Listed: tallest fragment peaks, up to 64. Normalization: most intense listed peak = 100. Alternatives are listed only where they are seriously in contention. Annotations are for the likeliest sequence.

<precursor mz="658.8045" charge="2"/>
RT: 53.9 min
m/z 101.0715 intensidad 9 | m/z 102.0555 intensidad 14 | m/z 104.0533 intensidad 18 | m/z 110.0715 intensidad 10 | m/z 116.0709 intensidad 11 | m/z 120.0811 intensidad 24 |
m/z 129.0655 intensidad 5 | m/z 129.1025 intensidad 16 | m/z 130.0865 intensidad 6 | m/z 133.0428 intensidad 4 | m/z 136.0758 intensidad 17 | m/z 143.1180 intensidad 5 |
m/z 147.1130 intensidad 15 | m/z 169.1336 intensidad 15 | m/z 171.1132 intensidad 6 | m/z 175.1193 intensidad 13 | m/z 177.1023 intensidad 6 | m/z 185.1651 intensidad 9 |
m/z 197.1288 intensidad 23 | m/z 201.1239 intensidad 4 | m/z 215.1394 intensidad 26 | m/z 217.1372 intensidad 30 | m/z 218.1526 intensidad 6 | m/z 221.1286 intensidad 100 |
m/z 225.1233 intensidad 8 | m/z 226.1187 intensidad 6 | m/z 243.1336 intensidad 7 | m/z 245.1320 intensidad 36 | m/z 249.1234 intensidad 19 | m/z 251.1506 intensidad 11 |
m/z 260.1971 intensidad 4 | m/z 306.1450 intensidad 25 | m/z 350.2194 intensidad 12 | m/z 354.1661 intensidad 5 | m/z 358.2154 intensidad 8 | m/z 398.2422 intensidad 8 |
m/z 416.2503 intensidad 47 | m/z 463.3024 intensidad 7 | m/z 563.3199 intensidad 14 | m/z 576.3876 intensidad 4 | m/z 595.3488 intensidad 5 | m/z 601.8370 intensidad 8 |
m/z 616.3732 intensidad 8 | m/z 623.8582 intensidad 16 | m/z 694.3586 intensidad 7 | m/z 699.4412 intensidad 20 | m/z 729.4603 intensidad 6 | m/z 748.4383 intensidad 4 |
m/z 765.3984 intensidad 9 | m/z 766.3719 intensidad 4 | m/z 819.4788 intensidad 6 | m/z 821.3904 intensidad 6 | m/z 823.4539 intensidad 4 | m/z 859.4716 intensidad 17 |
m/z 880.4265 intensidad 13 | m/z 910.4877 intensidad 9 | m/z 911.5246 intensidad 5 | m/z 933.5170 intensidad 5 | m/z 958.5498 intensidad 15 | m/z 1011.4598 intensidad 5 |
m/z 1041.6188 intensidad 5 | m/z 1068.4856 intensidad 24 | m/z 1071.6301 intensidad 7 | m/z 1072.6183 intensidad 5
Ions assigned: y1 +K = 147.1130; y2 +A = 218.1526; y4 +PT = 416.2503; y5 +F = 563.3199; y6 +M = 694.3586; y7 +A = 765.3984; y8 +D = 880.4265; y9 +M = 1011.4598; y10 +G = 1068.4856; b2 +TF = 249.1234; b3 +G = 306.1450; y1-H2O = 129.1025; y1-NH3 = 130.0865; y2-NH3 = 201.1239; y4-H2O = 398.2422; a2 = 221.1286; immonium M = 104.0533; immonium F = 120.0811
ID: TFGMDAMFPTAK, probability 99%
Mods: none
Error: +0.3 ppm
Backbone bonds with an ion: 9 of 11
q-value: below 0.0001

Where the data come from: Sample from Frankia alni ACN14a. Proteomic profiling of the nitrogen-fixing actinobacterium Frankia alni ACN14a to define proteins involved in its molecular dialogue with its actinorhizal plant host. Conditions of this sample: strain: ACN14a. The protein sample was treated with trypsin for digestion. The instrument was Q Exactive.